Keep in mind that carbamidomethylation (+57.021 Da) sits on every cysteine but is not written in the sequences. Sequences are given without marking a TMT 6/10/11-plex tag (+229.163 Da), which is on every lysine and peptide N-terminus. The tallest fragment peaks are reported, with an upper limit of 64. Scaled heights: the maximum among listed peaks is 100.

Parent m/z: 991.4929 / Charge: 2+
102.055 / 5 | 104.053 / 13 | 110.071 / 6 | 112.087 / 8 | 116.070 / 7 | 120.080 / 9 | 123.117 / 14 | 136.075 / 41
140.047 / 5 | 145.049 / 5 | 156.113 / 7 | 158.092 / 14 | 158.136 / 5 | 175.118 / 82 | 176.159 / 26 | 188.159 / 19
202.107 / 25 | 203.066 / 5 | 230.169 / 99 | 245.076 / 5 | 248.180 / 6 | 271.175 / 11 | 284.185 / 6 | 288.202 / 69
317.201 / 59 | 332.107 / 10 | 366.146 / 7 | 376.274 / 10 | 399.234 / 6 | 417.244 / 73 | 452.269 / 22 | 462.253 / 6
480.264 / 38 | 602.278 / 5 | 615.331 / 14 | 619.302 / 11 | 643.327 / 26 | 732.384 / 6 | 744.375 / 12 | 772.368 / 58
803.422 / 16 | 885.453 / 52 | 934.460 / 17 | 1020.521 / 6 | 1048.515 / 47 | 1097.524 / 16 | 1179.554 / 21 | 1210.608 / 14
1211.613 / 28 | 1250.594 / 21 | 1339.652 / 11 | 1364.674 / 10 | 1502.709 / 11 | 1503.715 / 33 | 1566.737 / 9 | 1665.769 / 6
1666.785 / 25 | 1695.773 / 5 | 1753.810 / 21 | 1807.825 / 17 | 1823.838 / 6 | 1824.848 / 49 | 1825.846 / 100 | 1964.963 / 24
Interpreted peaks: y1 +R (175.12) | y2 +L (288.20) | y3 +E (417.24) | y5 +SD (619.30) | y6 +I (732.38) | y7 +A (803.42) | y8 +M (934.46) | y9 +Y (1097.52) | y10 +L (1210.61) | y11 +E (1339.65) | y12 +Y (1502.71) | y13 +Y (1665.77) | b1 +S (317.20) | b2 +Y (480.26) | b3 +Y (643.33) | b4 +E (772.37) | b5 +L (885.45) | b6 +Y (1048.52) | b7 +M (1179.55) | b8 +A (1250.59) | y1-NH3 (158.09) | y2-NH3 (271.18) | y3-H2O (399.23) | y5-NH3 (602.28) | b2-H2O (462.25) | a2 (452.27) | a3 (615.33) | a4 (744.38) | a6 (1020.52) | internal SD (203.07) | internal DE (245.08) | internal SDE (332.11) | internal YMA (366.15) | immonium E (102.06) | immonium M (104.05) | immonium R-NH3 (112.09) | immonium Y (136.08) | tag ion (230.17)
Proposed sequence: SYYELYMAISDELR
Chance of being right: 99%
Mods: only the fixed ones
Calculated mass: 1980.9706 Da
Precursor error: +0.3 ppm
Matched intensity: 66%
From protein: Vacuolar protein sorting-associated protein 35 (NEMVEDRAFT_v1g161846, A7RRD4)
Position in protein: 33-46
Organism: Nematostella vectensis
Stretches of unproven order: S10-D11

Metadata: The analysed material came from Nematostella vectensis. The sample: material: decellularized mesoglea (extracellular matrix). Protease used: trypsin. Instrument of acquisition: Q Exactive.